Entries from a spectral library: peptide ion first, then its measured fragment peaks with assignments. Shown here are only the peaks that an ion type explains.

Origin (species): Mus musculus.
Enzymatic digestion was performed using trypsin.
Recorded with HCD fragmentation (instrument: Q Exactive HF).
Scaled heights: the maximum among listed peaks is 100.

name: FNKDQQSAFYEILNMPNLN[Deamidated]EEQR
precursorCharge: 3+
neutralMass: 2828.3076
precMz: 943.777
msms:
  - [101.071, 6, "imm. Q"]
  - [120.081, 39, "imm. F"]
  - [136.076, 33, "imm. Y"]
  - [175.119, 4, "y(1)"]
  - [200.139, 4, "internal LN-28"]
  - [212.102, 15, "internal PN"]
  - [227.174, 4, "internal IL"]
  - [228.134, 15, "internal LN"]
  - [243.133, 5, "internal EI"]
  - [243.145, 6, "internal NK"]
  - [262.118, 8, "b(2)"]
  - [283.143, 8, "internal FY-28"]
  - [293.113, 13, "internal YE"]
  - [303.178, 19, "y(2)"]
  - [311.139, 8, "internal FY"]
  - [325.187, 6, "internal PNL"]
  - [432.220, 12, "y(3)"]
  - [440.182, 8, "internal FYE"]
  - [469.207, 4, "internal SAFY"]
  - [561.259, 43, "y(4)"]
  - [659.265, 6, "y(5)-17"]
  - [676.285, 22, "y(5)"]
  - [761.357, 5, "b(6)"]
  - [789.373, 8, "y(6)"]
  - [848.382, 5, "b(7)"]
  - [903.414, 12, "y(7)"]
  - [919.427, 10, "b(8)"]
  - [983.444, 8, "y(8)-17"]
  - [1000.469, 100, "y(8)"]
  - [1066.496, 6, "b(9)"]
  - [1131.509, 10, "y(9)"]
  - [1212.521, 6, "b(10)-17"]
  - [1228.528, 9, "y(10)-17"]
  - [1245.556, 22, "y(10)"]
Assignment confidence: 99%